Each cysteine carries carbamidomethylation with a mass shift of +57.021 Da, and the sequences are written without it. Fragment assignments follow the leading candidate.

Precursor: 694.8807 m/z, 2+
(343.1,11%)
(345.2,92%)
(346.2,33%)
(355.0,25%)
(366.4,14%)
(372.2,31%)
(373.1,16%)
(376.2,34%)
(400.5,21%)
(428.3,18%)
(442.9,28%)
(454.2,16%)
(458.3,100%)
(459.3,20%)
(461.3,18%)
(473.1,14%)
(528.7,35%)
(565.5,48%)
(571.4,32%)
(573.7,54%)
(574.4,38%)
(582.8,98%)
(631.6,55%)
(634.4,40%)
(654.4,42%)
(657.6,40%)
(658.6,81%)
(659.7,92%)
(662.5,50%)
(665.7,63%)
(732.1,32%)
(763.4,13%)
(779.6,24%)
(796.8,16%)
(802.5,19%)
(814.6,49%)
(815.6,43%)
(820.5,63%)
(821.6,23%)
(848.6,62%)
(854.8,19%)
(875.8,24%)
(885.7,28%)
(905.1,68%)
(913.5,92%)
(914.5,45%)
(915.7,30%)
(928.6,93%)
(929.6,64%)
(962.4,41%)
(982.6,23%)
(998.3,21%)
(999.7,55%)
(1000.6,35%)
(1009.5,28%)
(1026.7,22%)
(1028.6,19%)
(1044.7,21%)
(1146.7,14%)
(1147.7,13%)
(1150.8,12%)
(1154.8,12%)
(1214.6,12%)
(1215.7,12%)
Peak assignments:
  458.3 y4
  928.6 y8
  345.2 y3
  929.6 y8 isotope
  999.7 y9
  814.6 y7
  1000.6 y9 isotope
  571.4 y5
  982.6 y9-NH3
  1026.7 b9-H2O
  1044.7 b9
  459.3 y4 isotope
  461.3 b4
  1146.7 y10
  1214.6 b11
  1215.7 b11 isotope
ID: ELFANENILGLR, 99%
Modifications: none | Chemical formula: C62H101N17O19 | Monoisotopic mass: 1387.7460 Da | Error: +0.6 ppm | Bond coverage: 8 of 11 | Residues whose order the peaks leave open: E1-L2, E6-N7, G10-L11

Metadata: The material is from Populus tremula x Populus alba. Digestion was done with trypsin. The mass spectrometer used for acquisition was LTQ Orbitrap Velos. Fragment tolerance: 0.5 m/z.